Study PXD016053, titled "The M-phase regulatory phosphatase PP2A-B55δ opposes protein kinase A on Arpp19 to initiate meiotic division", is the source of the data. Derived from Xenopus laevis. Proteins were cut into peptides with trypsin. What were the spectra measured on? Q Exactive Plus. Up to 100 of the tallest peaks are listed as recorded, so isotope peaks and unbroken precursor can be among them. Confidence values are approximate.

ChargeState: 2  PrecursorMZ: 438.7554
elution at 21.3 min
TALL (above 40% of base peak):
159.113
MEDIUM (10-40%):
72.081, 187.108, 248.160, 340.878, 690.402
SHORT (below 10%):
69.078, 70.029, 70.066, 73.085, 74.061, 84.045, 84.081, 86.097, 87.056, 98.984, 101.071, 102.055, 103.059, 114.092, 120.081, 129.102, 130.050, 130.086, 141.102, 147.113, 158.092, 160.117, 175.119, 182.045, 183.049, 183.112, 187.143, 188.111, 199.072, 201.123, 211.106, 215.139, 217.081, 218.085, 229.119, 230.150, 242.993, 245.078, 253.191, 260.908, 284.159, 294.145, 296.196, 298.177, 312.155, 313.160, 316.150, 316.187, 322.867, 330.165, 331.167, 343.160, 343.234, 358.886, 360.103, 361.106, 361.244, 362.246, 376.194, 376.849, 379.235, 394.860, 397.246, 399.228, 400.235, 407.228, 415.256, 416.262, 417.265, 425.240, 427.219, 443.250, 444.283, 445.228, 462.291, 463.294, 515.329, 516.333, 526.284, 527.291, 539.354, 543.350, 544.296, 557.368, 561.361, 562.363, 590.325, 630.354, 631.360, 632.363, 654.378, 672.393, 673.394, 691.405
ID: SVEVTLTK
ID confidence: firm
Mods: none | Formula: C38H69N9O14 | Calculated monoisotopic mass: 875.4964 Da | Precursor error: -0.2 ppm | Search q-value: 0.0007 | From protein: NudC domain-containing protein 1 (XELAEV_18033949mg, A0A974CLS5) | Position in protein: 346-353 | Organism: Xenopus laevis | Order taken from the database: S1-V2
Ion assignments: {"72.08": "immonium V", "73.09": "immonium V isotope", "74.06": "immonium T", "84.05": "immonium E-H2O", "84.08": "immonium K-NH3", "86.10": "immonium L/I", "102.06": "immonium E", "103.06": "immonium E isotope", "129.10": "y1-H2O", "130.09": "y1-NH3", "147.11": "y1", "159.11": "a2", "160.12": "a2 isotope", "183.11": "internal VT-H2O", "187.11": "b2", "187.14": "internal TL-CO", "188.11": "b2 isotope", "201.12": "internal VT", "211.11": "internal VE-H2O", "215.14": "internal TL", "229.12": "internal VE", "230.15": "y2-H2O", "248.16": "y2", "298.18": "internal TLT-H2O", "312.16": "internal EVT-H2O", "313.16": "internal EVT-H2O isotope", "316.15": "b3", "316.19": "internal TLT", "330.17": "internal EVT", "331.17": "internal EVT isotope", "343.23": "y3-H2O", "361.24": "y3", "362.25": "y3 isotope", "415.26": "internal VTLT", "443.25": "internal EVTL", "444.28": "y4-H2O", "462.29": "y4", "463.29": "y4 isotope", "543.35": "y5-H2O", "561.36": "y5", "562.36": "y5 isotope", "672.39": "y6-H2O", "673.39": "y6-H2O isotope", "690.40": "y6", "691.41": "y6 isotope"}